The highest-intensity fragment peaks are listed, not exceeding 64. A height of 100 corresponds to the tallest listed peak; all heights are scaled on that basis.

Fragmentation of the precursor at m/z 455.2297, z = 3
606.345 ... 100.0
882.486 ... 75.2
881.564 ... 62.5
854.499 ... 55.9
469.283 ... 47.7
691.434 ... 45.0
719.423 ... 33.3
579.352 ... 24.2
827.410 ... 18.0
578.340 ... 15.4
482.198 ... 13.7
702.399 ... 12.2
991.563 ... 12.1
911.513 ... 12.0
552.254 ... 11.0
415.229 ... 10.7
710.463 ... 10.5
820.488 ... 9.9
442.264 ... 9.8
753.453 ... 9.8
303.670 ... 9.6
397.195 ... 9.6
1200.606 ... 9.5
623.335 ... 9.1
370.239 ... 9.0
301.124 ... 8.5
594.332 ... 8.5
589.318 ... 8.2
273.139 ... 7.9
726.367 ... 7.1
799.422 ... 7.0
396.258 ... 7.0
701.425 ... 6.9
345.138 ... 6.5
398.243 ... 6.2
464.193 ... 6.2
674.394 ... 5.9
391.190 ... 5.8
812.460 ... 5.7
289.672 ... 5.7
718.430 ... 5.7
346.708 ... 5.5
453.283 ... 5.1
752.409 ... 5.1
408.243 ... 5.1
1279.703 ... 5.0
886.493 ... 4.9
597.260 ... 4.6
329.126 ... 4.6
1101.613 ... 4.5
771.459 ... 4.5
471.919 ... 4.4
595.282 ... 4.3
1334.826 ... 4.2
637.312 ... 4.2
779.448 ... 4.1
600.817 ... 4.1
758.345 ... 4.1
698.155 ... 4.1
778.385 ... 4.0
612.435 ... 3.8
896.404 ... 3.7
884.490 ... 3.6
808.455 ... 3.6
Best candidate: RQLAHIYHYY (0.99)
Intensity explained: 53% | Bond coverage: 6 of 9 | Protein: Structural maintenance of chromosomes flexible hinge domain-containing protein 1 (SMCHD1, A6NHR9) | Precursor neutral mass: 1362.667 Da | Residues whose order the peaks leave open: R1-L3
Fragment annotation:
y(2)	345.14
y(3)	482.20
y(5)	758.35
b(3)	398.24
b(4)	469.28
b(5)	606.35
b(5) 2+	303.67
b(6)	719.42
b(7)	882.49
y(3)-H2O	464.19
b(5)-NH3	589.32
b(6)-H2O	701.43
b(6)-NH3	702.40
a(5)	578.34
a(6)	691.43
a(7)	854.50

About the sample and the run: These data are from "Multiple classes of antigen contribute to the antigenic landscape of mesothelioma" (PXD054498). Biological source: Homo sapiens. The sample: material: pleural effusion cells; clinical group: epithelioid malignant pleural mesothelioma; extract: HLA class I peptides (W6/32 immunoprecipitation). These are peptides measured without any protease digest. Spectra from Bruker Daltonics timsTOF series.